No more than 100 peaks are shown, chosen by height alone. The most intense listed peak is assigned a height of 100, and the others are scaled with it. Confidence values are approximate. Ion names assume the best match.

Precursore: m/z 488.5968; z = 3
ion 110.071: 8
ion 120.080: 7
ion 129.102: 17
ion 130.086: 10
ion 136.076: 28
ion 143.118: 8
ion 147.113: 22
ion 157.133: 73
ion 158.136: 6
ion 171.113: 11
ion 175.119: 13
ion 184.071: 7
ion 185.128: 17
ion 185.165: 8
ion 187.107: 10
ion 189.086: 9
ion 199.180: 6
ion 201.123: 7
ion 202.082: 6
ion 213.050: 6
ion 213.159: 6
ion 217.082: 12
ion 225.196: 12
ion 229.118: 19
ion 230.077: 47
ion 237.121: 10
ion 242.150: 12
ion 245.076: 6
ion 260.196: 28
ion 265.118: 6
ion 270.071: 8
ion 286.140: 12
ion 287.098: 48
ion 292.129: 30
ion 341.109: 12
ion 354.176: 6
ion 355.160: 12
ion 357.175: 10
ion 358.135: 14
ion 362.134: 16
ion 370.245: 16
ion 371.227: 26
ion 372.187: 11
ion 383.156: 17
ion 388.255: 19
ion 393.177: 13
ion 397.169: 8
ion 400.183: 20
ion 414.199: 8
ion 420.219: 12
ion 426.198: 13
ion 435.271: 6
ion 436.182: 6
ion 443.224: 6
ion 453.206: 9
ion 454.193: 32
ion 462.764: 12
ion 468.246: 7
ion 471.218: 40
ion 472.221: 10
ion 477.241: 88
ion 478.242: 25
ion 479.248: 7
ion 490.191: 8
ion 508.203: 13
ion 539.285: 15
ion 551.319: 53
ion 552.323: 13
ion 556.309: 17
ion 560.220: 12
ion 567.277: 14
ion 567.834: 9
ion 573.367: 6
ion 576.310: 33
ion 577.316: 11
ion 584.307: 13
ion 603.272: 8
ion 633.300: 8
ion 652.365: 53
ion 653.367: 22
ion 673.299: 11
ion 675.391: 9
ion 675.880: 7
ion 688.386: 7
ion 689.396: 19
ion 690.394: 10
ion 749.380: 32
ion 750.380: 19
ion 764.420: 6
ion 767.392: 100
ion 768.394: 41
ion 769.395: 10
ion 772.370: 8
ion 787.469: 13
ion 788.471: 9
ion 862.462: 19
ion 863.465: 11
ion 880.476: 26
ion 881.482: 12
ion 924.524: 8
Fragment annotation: 147.113: y1+ +K; 260.196: y2+ +L; 388.255: y3+ +Q; 551.319: y4+ +Y; 652.365: y5+ +T; 767.392: y6+ +D; 880.476: y7+ +L; 185.128: b2+ +AI; 414.199: b4+ +NN[+0.9840]; 471.218: b5+ +G; 584.307: b6+ +L; 129.102: y1-H2O+; 130.086: y1-NH3+; 370.245: y3-H2O+; 371.227: y3-NH3+; 749.380: y6-H2O+; 862.462: y7-H2O+; 397.169: b4-NH3+; 453.206: b5-H2O+; 454.193: b5-NH3+; 567.277: b6-NH3+; 157.133: a2+; 443.224: a5+; 556.309: a6+; 143.118: int(GL-CO); 171.113: int(GL); 189.086: int(DT-CO); 201.123: int(LD-CO); 202.082: int(NN[+0.9840]-CO); 217.082: int(DT); 229.118: int(LD); 230.077: int(NN[+0.9840]); 237.121: int(TY-CO); 242.150: int(QL); 265.118: int(TY); 286.140: int(N[+0.9840]GL); 287.098: int(NN[+0.9840]G); 292.129: int(YQ); 393.177: int(TYQ); 400.183: int(INN[+0.9840]G); 508.203: int(DTYQ); 136.076: immonium Y; 158.136: a2+ iso1; 472.221: b5+ iso1; 552.323: y4+ iso1; 653.367: y5+ iso1; 750.380: y6-H2O+ iso1; 768.394: y6+ iso1; 769.395: y6+ iso2; 863.465: y7-H2O+ iso1; 881.482: y7+ iso1
Top candidate: AINN[+0.9840]GLLDTYQLK, likely, 65%; alternatively AIN[+0.9840]NGLLDTYQLK, unlikely, 30%
Protein match: FAD-dependent oxidoreductase domain-containing protein 2 (FOXRED2, Q8IWF2)
Residues: 261-273
Organism: Homo sapiens

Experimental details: Organism of origin: Homo sapiens. Protease for the digest: trypsin. Fragmentation method: HCD.